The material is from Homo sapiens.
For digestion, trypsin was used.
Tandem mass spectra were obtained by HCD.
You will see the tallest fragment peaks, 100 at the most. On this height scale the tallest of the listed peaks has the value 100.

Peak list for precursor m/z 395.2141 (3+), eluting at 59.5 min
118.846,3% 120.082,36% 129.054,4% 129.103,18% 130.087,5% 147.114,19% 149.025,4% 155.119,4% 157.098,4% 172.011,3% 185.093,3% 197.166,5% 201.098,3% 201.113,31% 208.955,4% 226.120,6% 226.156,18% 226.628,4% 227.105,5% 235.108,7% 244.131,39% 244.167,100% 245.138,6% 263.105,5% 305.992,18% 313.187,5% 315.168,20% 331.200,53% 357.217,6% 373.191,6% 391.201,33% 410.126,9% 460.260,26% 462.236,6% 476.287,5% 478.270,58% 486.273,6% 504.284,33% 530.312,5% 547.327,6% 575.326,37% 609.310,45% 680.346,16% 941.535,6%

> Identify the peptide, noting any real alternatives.
KDFLAMFSPK (near certain)

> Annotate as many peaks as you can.
120.082: imm F; 129.103: y1-H2O; 130.087: y1-NH3; 147.114: y1; 157.098: y3-H2O^2+; 185.093: internal SP; 226.120: b2-H2O; 226.156: y2-H2O; 227.105: b2-NH3; 235.108: internal FS; 244.131: b2; 244.167: y2; 263.105: internal DF; 313.187: y3-H2O; 331.200: y3; 373.191: b3-H2O; 391.201: b3; 460.260: y4-H2O; 462.236: y8-NH3^2+; 476.287: a4; 478.270: y4; 486.273: b4-H2O; 504.284: b4; 547.327: a5; 575.326: b5; 609.310: y5; 680.346: y6

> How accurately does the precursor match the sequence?
From the calculated m/z, 395.2108, an error of +8.2 ppm follows.

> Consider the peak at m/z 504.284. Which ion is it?
m/z: 504.284 | Ion: b4 | Description: the first 4 residues (KDFL), charge 1+